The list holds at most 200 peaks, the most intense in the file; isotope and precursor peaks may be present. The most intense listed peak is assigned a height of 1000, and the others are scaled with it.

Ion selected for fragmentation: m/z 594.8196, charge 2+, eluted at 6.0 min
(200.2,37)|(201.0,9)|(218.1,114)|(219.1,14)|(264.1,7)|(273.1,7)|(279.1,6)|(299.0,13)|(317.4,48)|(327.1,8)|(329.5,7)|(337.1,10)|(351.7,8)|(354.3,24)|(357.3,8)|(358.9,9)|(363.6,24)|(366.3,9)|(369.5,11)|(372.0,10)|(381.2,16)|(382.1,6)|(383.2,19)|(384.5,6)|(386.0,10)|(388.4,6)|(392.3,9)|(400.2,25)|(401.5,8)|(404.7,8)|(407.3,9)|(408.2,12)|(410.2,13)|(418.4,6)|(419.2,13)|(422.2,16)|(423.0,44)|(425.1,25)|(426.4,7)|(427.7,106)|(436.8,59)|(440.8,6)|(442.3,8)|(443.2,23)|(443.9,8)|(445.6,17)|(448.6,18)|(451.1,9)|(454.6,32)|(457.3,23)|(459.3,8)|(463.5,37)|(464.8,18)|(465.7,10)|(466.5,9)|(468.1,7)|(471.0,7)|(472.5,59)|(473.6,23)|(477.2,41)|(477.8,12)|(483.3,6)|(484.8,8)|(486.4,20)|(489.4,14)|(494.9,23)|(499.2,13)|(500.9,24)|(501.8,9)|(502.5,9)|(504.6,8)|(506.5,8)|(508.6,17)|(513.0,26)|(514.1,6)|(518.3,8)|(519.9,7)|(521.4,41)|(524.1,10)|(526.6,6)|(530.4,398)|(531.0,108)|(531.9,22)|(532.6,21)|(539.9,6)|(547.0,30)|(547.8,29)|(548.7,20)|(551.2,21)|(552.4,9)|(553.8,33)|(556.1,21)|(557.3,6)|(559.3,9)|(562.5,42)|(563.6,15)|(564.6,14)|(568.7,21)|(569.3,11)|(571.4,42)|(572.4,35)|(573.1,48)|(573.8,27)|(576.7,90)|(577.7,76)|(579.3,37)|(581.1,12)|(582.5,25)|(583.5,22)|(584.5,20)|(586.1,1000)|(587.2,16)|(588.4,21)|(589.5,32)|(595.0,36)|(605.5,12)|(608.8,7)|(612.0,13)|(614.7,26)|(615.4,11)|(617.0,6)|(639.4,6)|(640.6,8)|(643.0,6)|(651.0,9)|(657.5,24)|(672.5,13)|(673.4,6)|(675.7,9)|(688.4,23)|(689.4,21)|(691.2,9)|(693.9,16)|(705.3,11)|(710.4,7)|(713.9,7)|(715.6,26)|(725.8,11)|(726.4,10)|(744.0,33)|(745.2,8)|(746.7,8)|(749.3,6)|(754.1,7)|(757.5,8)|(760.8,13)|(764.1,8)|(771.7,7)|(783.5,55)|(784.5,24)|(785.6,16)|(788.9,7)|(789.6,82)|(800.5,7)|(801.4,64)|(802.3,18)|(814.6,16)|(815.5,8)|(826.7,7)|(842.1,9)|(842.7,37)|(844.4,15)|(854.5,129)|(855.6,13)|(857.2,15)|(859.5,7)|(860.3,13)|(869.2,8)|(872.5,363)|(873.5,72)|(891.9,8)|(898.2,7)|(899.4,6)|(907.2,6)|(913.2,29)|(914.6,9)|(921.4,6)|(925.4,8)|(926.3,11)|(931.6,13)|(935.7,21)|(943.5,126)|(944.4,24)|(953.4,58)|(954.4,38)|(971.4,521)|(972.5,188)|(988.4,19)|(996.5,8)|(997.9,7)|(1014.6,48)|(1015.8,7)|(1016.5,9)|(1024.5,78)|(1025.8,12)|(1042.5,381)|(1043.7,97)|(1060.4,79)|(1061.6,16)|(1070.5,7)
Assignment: EGGRTVGSGAVAK - 0.99
Modifications: none; Theoretical neutral mass: 1187.6258 Da; Share of listed intensity explained: 57%; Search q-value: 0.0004; Taxon: Eubacterium maltosivorans; Precursor neutral mass: 1187.625 Da; Stretches of unproven order: G2-R4, V6-G7, S8-G9
Fragment assignments: precursor-H2O^2+ (586.1), b11 (971.4), y12^2+ (530.4), b12 (1042.5), b10 (872.5), b11 M+1 (972.5), b10-H2O (854.5), a11 (943.5), y2 (218.1), b10-H2O^2+ (427.7), b12 M+1 (1043.7), y9 (789.6), b12-H2O (1024.5), b10 M+1 (873.5), b9 (801.4), b9-H2O (783.5), y3 (317.4), y7-H2O (571.4), y2-H2O (200.2), b4 (400.2), b7 (657.5), y8 (688.4), b9 M+1 (802.3), b10-H2O M+1 (855.6)

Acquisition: Species of origin: Eubacterium maltosivorans. Cells harvested at late exponential phase; in-stage-tip preparation with DTT reduction, acrylamide alkylation, on-tip trypsin digestion on C18 membranes; nanoLC-MS/MS on an LTQ-Orbitrap XL. Conditions of this sample: material: cells; time: late exponential phase. Digestion enzyme: trypsin. Fragmentation method: CID. Low-resolution MS/MS; allow 0.5 m/z on fragment masses.